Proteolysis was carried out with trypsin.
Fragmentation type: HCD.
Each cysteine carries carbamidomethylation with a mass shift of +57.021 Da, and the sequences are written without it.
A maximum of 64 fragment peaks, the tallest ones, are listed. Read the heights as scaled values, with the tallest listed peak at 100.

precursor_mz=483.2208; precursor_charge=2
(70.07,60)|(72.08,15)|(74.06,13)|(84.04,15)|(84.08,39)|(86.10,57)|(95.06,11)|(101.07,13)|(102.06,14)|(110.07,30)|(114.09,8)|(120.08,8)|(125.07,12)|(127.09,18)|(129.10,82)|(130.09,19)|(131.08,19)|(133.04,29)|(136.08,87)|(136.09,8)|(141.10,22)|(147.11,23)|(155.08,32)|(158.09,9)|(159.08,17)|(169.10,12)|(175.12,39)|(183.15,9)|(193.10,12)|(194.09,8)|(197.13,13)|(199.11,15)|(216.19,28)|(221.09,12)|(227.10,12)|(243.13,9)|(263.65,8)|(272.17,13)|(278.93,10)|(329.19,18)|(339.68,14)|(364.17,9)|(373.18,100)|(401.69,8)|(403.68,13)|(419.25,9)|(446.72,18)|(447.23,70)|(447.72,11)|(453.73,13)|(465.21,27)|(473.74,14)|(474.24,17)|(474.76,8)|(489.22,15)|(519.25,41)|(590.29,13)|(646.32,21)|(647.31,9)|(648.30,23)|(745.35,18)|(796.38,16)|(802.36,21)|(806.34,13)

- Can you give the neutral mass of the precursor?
  964.427 Da, from (m/z − 1.00728) × 2.

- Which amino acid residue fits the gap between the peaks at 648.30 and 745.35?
  Difference 97.05, in line with proline (P) (residue mass 97.05).

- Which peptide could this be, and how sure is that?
  YGPESQER
Match confidence: 0.98

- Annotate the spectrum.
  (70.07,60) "P immonium"|(72.08,15) "n/a"|(74.06,13) "n/a"|(84.04,15) "E-H2O immonium"|(84.08,39) "n/a"|(86.10,57) "n/a"|(95.06,11) "n/a"|(101.07,13) "Q immonium"|(102.06,14) "E immonium"|(110.07,30) "n/a"|(114.09,8) "n/a"|(120.08,8) "n/a"|(125.07,12) "n/a"|(127.09,18) "n/a"|(129.10,82) "n/a"|(130.09,19) "n/a"|(131.08,19) "n/a"|(133.04,29) "n/a"|(136.08,87) "Y immonium"|(136.09,8) "n/a"|(141.10,22) "n/a"|(147.11,23) "n/a"|(155.08,32) "n/a"|(158.09,9) "y1-NH3+"|(159.08,17) "n/a"|(169.10,12) "n/a"|(175.12,39) "y1+"|(183.15,9) "n/a"|(193.10,12) "a2+"|(194.09,8) "n/a"|(197.13,13) "n/a"|(199.11,15) "n/a"|(216.19,28) "n/a"|(221.09,12) "b2+"|(227.10,12) "n/a"|(243.13,9) "n/a"|(263.65,8) "n/a"|(272.17,13) "n/a"|(278.93,10) "n/a"|(329.19,18) "n/a"|(339.68,14) "n/a"|(364.17,9) "y6-H2O++"|(373.18,100) "y6++"|(401.69,8) "y7++"|(403.68,13) "n/a"|(419.25,9) "n/a"|(446.72,18) "n/a"|(447.23,70) "n/a"|(447.72,11) "n/a"|(453.73,13) "n/a"|(465.21,27) "n/a"|(473.74,14) "n/a"|(474.24,17) "n/a"|(474.76,8) "n/a"|(489.22,15) "n/a"|(519.25,41) "y4+"|(590.29,13) "n/a"|(646.32,21) "n/a"|(647.31,9) "n/a"|(648.30,23) "y5+"|(745.35,18) "y6+"|(796.38,16) "n/a"|(802.36,21) "y7+"|(806.34,13) "n/a"

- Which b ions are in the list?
  b2.